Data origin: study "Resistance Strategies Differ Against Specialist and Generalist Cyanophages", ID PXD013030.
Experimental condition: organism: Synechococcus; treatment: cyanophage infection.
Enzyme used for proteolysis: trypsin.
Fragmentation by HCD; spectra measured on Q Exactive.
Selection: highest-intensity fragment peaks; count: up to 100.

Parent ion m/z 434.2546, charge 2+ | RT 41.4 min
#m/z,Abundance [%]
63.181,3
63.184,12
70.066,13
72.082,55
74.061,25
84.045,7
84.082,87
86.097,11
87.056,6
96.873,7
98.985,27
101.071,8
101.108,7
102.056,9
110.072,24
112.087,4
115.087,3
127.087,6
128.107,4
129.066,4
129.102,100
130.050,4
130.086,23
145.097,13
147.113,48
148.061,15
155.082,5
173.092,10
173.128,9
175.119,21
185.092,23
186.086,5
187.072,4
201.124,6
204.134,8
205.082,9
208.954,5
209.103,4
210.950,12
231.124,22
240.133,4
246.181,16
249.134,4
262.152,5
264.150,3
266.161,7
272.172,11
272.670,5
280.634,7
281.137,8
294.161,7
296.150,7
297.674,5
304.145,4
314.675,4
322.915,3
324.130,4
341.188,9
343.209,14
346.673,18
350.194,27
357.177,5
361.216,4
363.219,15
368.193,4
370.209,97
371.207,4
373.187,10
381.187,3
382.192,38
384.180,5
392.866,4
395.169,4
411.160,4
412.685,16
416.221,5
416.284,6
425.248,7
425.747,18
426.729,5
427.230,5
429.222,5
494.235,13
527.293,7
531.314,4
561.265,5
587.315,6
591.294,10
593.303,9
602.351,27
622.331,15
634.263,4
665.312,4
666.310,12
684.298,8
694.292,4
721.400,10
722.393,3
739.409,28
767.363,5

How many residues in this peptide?
Length: 8 residues.

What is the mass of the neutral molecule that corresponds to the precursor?
866.495 Da, from (m/z − 1.00728) × 2.

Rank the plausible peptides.
1. KHADAVVK [secure]

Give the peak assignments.
* 147.11 = y1
* 246.18 = y2
* 416.28 = y4
* 531.31 = y5
* 602.35 = y6
* 739.41 = y7
* 370.21 = y7(2+)
* 266.16 = b2
* 622.33 = b6
* 721.40 = b7
* 129.10 = y1-H2O
* 130.09 = y1-NH3
* 249.13 = b2-NH3
* 101.11 = a1
* 425.25 = precursor-H2O(2+)
* 425.75 = precursor-NH3(2+)
* 324.13 = int(HAD)
* 357.18 = int(ADAV)
* 395.17 = int(HADA)
* 72.08 = Imm-V
* 84.08 = Imm-K-NH3
* 110.07 = Imm-H

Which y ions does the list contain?
y1, y2, y4, y5, y6 and y7.

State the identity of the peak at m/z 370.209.
You are looking at y7(2+) at m/z 370.209, which corresponds to the last 7 residues (HADAVVK), charge 2+.